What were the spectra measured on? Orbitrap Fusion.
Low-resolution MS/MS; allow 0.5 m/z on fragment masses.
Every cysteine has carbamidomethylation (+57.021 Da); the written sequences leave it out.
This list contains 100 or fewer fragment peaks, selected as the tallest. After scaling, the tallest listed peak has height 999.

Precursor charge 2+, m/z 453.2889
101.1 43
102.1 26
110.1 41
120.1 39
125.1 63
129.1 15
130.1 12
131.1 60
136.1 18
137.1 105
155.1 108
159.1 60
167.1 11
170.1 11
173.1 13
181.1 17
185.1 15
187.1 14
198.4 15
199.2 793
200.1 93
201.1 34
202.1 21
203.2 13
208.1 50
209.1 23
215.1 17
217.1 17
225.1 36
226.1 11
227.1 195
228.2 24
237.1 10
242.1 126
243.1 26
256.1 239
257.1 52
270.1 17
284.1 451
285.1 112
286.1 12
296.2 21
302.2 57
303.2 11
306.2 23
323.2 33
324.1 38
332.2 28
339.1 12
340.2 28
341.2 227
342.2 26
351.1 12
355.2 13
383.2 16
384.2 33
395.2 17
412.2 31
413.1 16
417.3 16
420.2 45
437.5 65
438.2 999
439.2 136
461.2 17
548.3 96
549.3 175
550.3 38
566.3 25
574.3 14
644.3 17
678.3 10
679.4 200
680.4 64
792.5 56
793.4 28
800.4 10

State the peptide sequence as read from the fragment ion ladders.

Precursor neutral mass is 904.563 Da (m/z 453.2889, charge state 2+).

The y ladder begins at 19.018 (water plus a proton) and is read from the C-terminus:
y? 155.1: +136.1 = residues not identified by this step
y? 341.2: +186.1 = W
y? 438.2: +97.0 = P
y? 566.3: +128.1 = K/Q
y? 679.4: +113.1 = L/I
y? 792.5: +113.1 = L/I
Difference between MH+ and the last y ion: 113.1 = L/I

b series, N-terminal end first, starting from the mass of a proton (1.007):
b2 227.1: +226.1 = a mass that would fit E + P, or L/I + L/I
b3 340.2: +113.1 = L/I

Putting the steps together: LLL(K/Q)PW(136.1 Da). This is not a full sequence. Leu and Ile weigh the same, so both are written L.

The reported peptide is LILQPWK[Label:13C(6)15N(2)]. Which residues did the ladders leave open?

The gap of 136.1 is K[Label:13C(6)15N(2)], calculated 136.109.
Total: 904.563 Da calculated, 904.563 Da from the precursor.

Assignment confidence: confident
What each peak is: 137.1 y1-H2O, 155.1 y1, 159.1 immonium W, 199.2 a2, 227.1 b2, 284.1 y4^2, 323.2 y2-H2O, 324.1 y2-NH3, 340.2 b3, 341.2 y2, 420.2 y3-H2O, 438.2 y3, 439.2 y3 isotope, 548.3 b5-NH3, 549.3 y4-NH3, 550.3 y4-NH3 isotope, 566.3 y4, 679.4 y5, 680.4 y5 isotope, 792.5 y6, 793.4 y6 isotope